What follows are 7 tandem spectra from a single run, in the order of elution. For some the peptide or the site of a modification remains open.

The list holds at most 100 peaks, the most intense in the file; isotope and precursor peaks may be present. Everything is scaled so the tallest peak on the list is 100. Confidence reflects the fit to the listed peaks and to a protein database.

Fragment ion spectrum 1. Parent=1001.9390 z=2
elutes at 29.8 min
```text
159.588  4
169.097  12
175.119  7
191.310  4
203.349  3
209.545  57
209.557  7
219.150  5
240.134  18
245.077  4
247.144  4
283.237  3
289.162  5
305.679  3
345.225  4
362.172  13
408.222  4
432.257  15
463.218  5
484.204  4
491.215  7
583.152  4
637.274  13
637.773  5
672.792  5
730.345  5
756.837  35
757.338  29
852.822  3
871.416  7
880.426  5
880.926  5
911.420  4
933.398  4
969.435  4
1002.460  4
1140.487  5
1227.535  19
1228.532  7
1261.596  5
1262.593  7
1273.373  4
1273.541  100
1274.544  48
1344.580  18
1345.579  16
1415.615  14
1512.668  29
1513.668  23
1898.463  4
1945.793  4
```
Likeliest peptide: VFDEPAAPS(+27.99)QGSQNEEGGR, moderate, 80%
Fragment ions: 1273.541 y12, 1274.544 y12 isotope, 756.837 y15++, 1512.668 y15, 757.338 y15++ isotope, 1513.668 y15 isotope, 1344.580 y13, 240.134 internal-PAA, 1345.579 y13 isotope, 1415.615 y14, 637.274 y12++, 362.172 b3, 169.097 internal-PA, 491.215 b4, 175.119 y1, 219.150 a2, 637.773 y12++ isotope, 463.218 a4, 289.162 y3, 672.792 y13++, 730.345 b7, 245.077 internal-DE, 933.398 y9, 247.144 b2

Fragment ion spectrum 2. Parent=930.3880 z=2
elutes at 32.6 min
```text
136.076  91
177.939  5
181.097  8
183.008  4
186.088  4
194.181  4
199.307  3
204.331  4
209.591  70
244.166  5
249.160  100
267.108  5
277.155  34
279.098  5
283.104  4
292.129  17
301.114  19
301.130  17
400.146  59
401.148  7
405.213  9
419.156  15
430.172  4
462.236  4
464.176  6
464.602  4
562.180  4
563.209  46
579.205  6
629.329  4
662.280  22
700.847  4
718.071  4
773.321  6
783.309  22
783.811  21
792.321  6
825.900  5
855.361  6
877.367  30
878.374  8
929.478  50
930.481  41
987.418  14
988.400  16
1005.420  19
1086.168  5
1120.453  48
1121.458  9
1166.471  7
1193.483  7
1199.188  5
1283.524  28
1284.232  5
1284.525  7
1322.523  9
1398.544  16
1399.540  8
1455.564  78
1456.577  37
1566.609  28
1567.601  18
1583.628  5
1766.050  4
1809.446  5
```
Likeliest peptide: LYQGDYDQSQVYHED, very strong, 99%
Mods: none
Chemical formula: C81H110N20O31
Matched intensity: 75%
Cleavage: one end was not made by the enzyme
Fragment ions: 249.160 a2, 136.076 Y immonium, 1455.564 y12, 400.146 y3, 1120.453 y9, 563.209 y4, 1456.577 y12 isotope, 277.155 b2, 877.367 y7, 1566.609 y13-NH3, 1283.524 y10, 783.309 y13-H2O++, 662.280 y5, 783.811 y13-H2O++ isotope, 1005.420 y8, 301.114 internal-QGD, 1567.601 y13-NH3 isotope, 292.129 internal-YQ, 301.130 internal-YH, 988.400 y8-NH3, 1398.544 y11, 987.418 y8-H2O, 1121.458 y9 isotope, 405.213 b3, 878.374 y7 isotope, 1399.540 y11 isotope, 1284.525 y10 isotope, 401.148 y3 isotope, 464.176 internal-YQGD, 792.321 y13++, 855.361 b7, 279.098 internal-DY, 267.108 internal-HE, 1583.628 y13, 462.236 b4, 186.088 internal-QG, 430.172 internal-YHE

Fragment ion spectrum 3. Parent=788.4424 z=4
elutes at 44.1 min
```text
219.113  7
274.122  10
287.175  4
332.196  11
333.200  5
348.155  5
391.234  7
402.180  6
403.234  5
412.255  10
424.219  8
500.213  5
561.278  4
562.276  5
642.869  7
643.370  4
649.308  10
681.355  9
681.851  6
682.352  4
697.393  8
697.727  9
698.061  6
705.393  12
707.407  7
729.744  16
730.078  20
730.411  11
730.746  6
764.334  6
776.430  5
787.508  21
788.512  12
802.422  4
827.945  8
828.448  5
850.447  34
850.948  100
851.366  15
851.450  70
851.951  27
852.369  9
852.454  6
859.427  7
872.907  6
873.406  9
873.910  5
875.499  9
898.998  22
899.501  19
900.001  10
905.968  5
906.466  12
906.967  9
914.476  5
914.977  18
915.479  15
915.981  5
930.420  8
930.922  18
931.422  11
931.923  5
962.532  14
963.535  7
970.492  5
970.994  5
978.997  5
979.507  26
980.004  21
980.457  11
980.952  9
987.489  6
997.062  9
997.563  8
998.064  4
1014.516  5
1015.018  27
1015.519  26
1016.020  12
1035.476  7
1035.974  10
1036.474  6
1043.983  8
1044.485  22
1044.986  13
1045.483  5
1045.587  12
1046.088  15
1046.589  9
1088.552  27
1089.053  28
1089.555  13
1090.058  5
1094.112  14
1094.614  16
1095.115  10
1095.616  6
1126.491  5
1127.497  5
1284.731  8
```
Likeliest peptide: SVAPPTQPLAPPPVPSLQSPPSKPAPPTPPAK at M+2, strong, 90%
Mods: none
Chemical formula: C146H234N36O41
Matched intensity: 27%
Fragment ions: 898.998 y18++, 730.078 y22+++ isotope, 899.501 y18++ isotope, 1094.614 y22++ isotope, 729.744 y22+++, 1046.088 y21++ isotope, 962.532 b10, 1094.112 y22++, 1045.587 y21++, 730.411 y22+++ 2nd isotope, 900.001 y18++ 2nd isotope, 1095.115 y22++ 2nd isotope, 412.255 y4, 875.499 y9, 997.062 y20++, 681.355 b7, 1046.589 y21++ 2nd isotope, 697.727 y21+++ isotope, 997.563 y20++ isotope, 697.393 y21+++, 424.219 internal-PPTQ, 1284.731 y13, 963.535 b10 isotope, 707.407 y7, 391.234 internal-PPPV, 642.869 y13++, 698.061 y21+++ 2nd isotope, 730.746 y22+++ 3rd isotope, 1095.616 y22++ 3rd isotope, 998.064 y20++ 2nd isotope, 643.370 y13++ isotope

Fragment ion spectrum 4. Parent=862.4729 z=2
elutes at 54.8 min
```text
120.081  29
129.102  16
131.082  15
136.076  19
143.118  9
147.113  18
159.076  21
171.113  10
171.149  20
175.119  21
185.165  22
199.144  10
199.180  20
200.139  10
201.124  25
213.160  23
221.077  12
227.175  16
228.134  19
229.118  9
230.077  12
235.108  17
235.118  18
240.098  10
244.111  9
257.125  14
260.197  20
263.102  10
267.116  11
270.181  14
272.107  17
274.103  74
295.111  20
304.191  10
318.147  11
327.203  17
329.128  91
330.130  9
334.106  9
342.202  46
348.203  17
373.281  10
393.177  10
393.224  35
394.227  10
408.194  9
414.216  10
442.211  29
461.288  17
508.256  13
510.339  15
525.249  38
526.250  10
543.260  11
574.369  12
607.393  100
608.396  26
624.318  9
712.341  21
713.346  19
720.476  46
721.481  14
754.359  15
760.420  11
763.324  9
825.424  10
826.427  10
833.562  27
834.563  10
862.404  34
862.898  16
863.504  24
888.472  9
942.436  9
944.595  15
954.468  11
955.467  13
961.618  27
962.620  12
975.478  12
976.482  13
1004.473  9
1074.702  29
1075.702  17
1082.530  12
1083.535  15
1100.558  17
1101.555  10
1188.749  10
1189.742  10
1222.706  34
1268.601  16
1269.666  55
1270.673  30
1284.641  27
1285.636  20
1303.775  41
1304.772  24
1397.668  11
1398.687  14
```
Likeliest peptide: SADFN(+0.98)NLQILPHILK, moderate, 65%; alternatively SADFNN(+0.98)LQILPHILK, very weak, 30%
Too few site-determining ions to place the modification firmly.
Fragment ions (top candidate): 607.393 y5, 274.103 b3, 720.476 y6, 1303.775 y11, 120.081 F immonium, 1074.702 y9, 961.618 y8, 833.562 y7, 608.396 y5 isotope, 1304.772 y11 isotope, 159.076 b2, 260.197 y2, 147.113 y1, 461.288 internal-ILPH, 348.203 internal-LPH, 1075.702 y9 isotope, 129.102 y1-H2O, 131.082 a2, 944.595 y8-NH3, 510.339 y4, 721.481 y6 isotope, 962.620 y8 isotope, 373.281 y3, 1189.742 y10 isotope, 834.563 y7 isotope, 1188.749 y10, 763.324 b7, 1004.473 b9

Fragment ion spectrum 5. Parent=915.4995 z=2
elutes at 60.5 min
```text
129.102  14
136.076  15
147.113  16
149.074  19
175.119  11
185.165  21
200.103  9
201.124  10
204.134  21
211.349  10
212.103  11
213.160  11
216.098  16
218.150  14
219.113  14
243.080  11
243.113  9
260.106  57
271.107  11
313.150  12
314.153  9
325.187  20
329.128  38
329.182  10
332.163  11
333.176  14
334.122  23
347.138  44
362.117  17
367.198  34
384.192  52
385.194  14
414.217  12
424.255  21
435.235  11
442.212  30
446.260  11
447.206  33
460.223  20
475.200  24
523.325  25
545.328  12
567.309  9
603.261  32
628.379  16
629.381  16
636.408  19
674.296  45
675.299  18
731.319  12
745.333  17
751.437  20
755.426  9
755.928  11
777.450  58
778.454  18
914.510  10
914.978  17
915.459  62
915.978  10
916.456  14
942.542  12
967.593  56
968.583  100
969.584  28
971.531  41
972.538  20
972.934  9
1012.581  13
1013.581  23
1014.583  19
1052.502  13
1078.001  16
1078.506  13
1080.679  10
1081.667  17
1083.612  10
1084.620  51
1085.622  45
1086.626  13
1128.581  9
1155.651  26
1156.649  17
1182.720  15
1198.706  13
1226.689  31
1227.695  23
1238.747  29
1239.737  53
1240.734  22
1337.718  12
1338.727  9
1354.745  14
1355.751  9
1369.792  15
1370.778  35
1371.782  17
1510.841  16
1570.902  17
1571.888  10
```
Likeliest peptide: MQSLMGTIPVQVVLN(+0.98)AK, very strong, 98%
Mods: deamidation on N15
Chemical formula: C80H140N20O24S2
Matched intensity: 34%
Fragment ions: 968.583 y9, 260.106 b2, 1239.737 y12, 347.138 b3, 329.128 b3-H2O, 1370.778 y13, 442.212 b4-H2O, 969.584 y9 isotope, 523.325 internal-PVQVV, 1240.734 y12 isotope, 424.255 internal-PVQV, 460.223 b4, 325.187 internal-PVQ, 636.408 internal-PVQVVL, 1570.902 y15, 1081.667 y10, 1371.782 y13 isotope, 147.113 y1, 1182.720 y11, 218.150 y2, 333.176 y3, 129.102 y1-H2O, 731.319 b7-H2O, 545.328 y5, 332.163 internal-SLM, 243.080 b2-NH3, 446.260 y4, 201.124 y2-NH3, 329.182 internal-QSL, 314.153 internal-SLM-H2O, 755.426 y7-NH3

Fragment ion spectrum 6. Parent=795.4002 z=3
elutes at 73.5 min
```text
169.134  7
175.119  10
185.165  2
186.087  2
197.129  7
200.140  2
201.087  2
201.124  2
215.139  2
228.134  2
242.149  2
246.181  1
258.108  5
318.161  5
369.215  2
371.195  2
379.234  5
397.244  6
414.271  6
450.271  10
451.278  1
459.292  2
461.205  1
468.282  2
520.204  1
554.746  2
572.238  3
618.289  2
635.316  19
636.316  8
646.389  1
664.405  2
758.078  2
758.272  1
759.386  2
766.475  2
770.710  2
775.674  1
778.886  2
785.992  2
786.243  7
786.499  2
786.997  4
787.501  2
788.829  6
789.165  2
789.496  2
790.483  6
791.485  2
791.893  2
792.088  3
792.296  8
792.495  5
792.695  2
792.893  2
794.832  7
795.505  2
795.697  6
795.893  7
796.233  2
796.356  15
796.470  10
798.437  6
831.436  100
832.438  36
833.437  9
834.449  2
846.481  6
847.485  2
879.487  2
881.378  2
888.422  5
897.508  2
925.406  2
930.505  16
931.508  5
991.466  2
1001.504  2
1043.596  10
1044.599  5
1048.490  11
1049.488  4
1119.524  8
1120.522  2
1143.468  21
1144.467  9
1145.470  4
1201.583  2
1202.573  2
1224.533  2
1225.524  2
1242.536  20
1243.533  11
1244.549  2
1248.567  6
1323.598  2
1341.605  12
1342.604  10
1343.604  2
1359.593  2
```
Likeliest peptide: MN(+0.98)TIYEQFDVVIVPVPFTDR, strong, 95%
Mods: deamidation on N2
Chemical formula: C110H166N24O33S
Matched intensity: 58%
Fragment ions: 831.436 y7, 832.438 y7 isotope, 1143.468 b9, 1242.536 b10, 635.316 y5, 930.505 y8, 1341.605 b11, 1243.533 b10 isotope, 1342.604 b11 isotope, 1043.596 y9, 175.119 y1, 833.437 y7 2nd isotope, 1144.467 b9 isotope, 636.316 y5 isotope, 197.129 internal-VP, 169.134 internal-VP-CO, 318.161 y5++, 931.508 y8 isotope, 1044.599 y9 isotope, 258.108 internal-EQ, 1145.470 b9 2nd isotope, 1343.604 b11 2nd isotope, 618.289 y5-NH3, 1224.533 b10-H2O, 1323.598 b11-H2O, 215.139 internal-TI, 881.378 b7, 520.204 internal-EQFD, 461.205 b4

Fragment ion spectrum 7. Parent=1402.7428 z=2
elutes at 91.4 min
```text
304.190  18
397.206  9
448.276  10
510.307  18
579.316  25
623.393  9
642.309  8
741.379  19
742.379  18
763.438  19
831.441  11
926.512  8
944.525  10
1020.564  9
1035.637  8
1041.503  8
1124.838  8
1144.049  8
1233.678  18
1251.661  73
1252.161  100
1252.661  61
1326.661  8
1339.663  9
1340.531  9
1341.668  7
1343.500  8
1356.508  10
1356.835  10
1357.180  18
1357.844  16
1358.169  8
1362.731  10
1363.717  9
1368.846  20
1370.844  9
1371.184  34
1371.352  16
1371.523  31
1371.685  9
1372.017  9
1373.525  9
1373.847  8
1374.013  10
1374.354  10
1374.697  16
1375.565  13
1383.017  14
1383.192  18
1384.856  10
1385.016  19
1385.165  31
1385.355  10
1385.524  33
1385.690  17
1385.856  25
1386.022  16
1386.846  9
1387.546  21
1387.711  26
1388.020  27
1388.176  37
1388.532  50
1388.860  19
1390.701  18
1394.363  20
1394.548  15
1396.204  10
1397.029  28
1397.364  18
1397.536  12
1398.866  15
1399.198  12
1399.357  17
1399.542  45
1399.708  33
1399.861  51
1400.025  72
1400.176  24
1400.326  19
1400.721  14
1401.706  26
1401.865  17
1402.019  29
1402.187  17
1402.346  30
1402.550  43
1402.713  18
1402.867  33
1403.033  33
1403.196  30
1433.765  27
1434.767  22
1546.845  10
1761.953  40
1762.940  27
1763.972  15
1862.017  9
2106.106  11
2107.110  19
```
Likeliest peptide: TSIPN(+0.98)AISSAVSQIAETLNAAAIMSLTK at M+1, strong, 90%
Mods: deamidation on N5
Chemical formula: C120H207N31O43S
Matched intensity: 22%
Fragment ions: 1252.161 y25++ isotope, 1251.661 y25++, 1252.661 y25++ 2nd isotope, 1761.953 y17, 1433.765 y14, 579.316 y5, 1434.767 y14 isotope, 763.438 y7, 2107.110 y21 isotope, 1233.678 y12, 2106.106 y21, 1546.845 y15, 1362.731 y13, 448.276 y4

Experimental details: The sample was obtained from Synechocystis sp. PCC 6803 substr. GT-I. Bead-beating lysis in 8 M urea/TEAB, DTT/CAA reduction-alkylation, Lys-C then trypsin digestion, C18 Sep-Pak cleanup; nanoLC on 50 cm C18 column, 90 min gradient, Q Exactive HF data-dependent Top 8 acquisition. Recorded for this sample: strain: PCC 6803 substrain GT-I; material: cells; medium: BG-11; setting: turbidostat photobioreactor, artificial day-night light regime, 7% CO2. The proteins were cleaved with trypsin. Mass spectrometer Q Exactive HF, fragmentation HCD.